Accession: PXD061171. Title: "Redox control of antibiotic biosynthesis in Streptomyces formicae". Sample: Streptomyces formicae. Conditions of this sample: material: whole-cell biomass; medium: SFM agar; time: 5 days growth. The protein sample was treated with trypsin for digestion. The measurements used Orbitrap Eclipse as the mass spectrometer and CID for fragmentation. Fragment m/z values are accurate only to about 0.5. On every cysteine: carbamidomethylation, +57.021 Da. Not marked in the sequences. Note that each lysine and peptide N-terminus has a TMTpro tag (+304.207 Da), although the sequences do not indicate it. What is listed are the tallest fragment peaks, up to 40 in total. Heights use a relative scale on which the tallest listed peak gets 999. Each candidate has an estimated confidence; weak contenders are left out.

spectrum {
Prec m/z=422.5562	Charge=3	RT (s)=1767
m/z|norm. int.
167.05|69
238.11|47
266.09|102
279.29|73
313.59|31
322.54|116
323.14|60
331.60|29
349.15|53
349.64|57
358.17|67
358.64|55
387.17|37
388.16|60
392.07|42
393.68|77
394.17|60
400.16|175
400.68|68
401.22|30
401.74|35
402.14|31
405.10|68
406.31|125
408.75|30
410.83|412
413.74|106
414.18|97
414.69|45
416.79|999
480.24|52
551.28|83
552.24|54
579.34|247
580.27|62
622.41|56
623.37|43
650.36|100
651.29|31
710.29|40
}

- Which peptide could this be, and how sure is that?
  1) DHSAAAYAR | good

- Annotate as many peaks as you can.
  480.24	y4
551.28	y5
622.41	y6
322.54	b3^2+
358.17	b4^2+
393.68	b5^2+
416.79	prec-H2O^3+

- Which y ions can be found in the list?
  y4, y5 and y6.

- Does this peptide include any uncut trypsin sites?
  No.

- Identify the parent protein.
  L-fuco-beta-pyranose dehydrogenase (KY5_1356c, A0A291Q4I1), residues 117 to 125.